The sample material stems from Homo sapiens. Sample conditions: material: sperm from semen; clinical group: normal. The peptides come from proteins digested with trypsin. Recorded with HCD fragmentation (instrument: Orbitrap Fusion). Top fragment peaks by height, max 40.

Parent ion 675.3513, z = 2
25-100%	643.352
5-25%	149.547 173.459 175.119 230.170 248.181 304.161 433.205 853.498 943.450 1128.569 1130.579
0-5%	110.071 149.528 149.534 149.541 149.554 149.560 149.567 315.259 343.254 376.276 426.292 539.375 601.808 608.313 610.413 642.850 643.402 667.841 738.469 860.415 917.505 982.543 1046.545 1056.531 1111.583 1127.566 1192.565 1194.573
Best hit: [TMT6plex]-LM[Oxidation]LAQDEER - 99%
Mods: a TMT 6/10/11-plex tag on the N-terminus and oxidation on M2
Mass error: +1.5 ppm
Share of listed intensity explained: 68%
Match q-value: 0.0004
Organism: Homo sapiens
Observed mass: 1348.688 Da
Residues the ladder does not order: L3-D6
Peak annotations: 175.119 is y1; 230.170 is tag ion; 304.161 is y2; 315.259 is a1; 343.254 is b1; 426.292 is b2-CH4SO; 433.205 is y3; 539.375 is b3-CH4SO; 610.413 is b4-CH4SO; 643.352 is parent-CH4SO++; 738.469 is b5-CH4SO; 853.498 is b6-CH4SO; 860.415 is y7; 917.505 is b6; 943.450 is y8-CH4SO; 982.543 is b7-CH4SO; 1046.545 is b7; 1111.583 is b8-CH4SO